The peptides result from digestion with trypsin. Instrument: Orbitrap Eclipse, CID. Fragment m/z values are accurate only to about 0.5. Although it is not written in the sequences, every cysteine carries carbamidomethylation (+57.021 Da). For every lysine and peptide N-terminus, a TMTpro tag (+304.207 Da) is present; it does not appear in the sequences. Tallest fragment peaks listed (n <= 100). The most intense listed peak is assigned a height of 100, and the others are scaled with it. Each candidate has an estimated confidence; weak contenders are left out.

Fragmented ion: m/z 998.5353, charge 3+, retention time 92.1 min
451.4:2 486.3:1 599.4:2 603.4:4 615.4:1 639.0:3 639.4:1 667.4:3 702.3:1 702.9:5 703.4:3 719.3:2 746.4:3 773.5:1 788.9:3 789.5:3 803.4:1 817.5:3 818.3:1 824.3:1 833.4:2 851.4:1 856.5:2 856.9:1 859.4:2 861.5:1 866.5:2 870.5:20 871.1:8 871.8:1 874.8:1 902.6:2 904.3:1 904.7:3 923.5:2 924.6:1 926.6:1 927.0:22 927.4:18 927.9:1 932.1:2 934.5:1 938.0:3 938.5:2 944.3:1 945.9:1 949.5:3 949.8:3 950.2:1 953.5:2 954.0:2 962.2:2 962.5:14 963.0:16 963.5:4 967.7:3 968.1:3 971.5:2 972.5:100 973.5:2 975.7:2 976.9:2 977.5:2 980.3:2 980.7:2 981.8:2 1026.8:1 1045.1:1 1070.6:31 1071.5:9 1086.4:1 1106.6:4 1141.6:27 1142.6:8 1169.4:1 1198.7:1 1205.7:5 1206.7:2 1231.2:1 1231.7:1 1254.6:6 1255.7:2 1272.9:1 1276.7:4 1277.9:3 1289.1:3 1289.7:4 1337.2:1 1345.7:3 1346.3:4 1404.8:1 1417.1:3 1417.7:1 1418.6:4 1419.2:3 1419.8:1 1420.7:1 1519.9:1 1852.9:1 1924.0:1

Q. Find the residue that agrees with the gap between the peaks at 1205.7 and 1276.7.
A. It works out to 71.0, which fits alanine (A) (residue mass 71.0).

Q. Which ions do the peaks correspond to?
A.
603.4  b9^2+
788.9  b14^2+
870.5  b15^2+
927.0  b16^2+
963.0  b17^2+
1070.6  y9
1071.5  y9 iso1
1106.6  b8
1141.6  y10
1142.6  y10 iso1
1205.7  b9
1206.7  b9 iso1
1254.6  y11
1255.7  y11 iso1
1276.7  b10
1277.9  b10 iso1
1289.7  b23^2+
1345.7  b24^2+

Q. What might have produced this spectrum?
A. AVVQTGFVVAGADGYIAPAEEQVLRE - near certain

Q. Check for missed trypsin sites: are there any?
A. 1 missed: after R25.